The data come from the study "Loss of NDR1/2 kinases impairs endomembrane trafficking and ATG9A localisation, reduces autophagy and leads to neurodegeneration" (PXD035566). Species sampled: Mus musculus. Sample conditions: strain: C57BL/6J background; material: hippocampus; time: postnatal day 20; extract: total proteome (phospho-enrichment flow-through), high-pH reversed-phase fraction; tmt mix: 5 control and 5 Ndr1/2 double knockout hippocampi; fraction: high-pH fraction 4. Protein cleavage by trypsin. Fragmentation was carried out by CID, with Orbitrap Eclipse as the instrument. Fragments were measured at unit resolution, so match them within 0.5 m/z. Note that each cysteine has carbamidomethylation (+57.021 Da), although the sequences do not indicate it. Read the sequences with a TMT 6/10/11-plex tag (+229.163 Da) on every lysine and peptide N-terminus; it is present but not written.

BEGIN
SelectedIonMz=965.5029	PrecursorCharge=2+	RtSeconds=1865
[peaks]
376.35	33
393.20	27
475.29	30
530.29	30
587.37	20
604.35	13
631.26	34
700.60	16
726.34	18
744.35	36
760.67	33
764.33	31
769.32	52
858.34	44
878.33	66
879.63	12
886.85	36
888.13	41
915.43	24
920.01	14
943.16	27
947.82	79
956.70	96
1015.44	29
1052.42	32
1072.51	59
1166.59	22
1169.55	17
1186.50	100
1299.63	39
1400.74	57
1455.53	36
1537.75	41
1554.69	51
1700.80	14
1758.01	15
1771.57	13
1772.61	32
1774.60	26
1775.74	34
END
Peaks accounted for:
376.35,y(1)+ +K
475.29,y(2)+ +V
604.35,y(3)+ +E
764.33,y(4)+ +C
878.33,y(5)+ +N
1015.44,y(6)+ +H
1072.51,y(7)+ +G
1186.50,y(8)+ +N
1299.63,y(9)+ +I
1400.74,y(10)+ +T
700.60,y(10)++
1537.75,y(11)+ +H
769.32,y(11)++
393.20,b(1)+ +Y
530.29,b(2)+ +H
631.26,b(3)+ +T
744.35,b(4)+ +I
858.34,b(5)+ +N
915.43,b(6)+ +G
1052.42,b(7)+ +H
1166.59,b(8)+ +N
1455.53,b(10)+ +CE
1554.69,b(11)+ +V
587.37,y(3)-NH3+
1169.55,y(8)-NH3+
726.34,b(4)-H2O+
956.70,precursor-H2O++
Interpretation: YHTINGHNCEVK 99%
PTMs: only the fixed ones; Molecular formula: C78[13C]8H134N22[15N]2O24S; Explained intensity: 74%; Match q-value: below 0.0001; Precursor neutral mass: 1928.991 Da; Order not fixed by the main ion series: none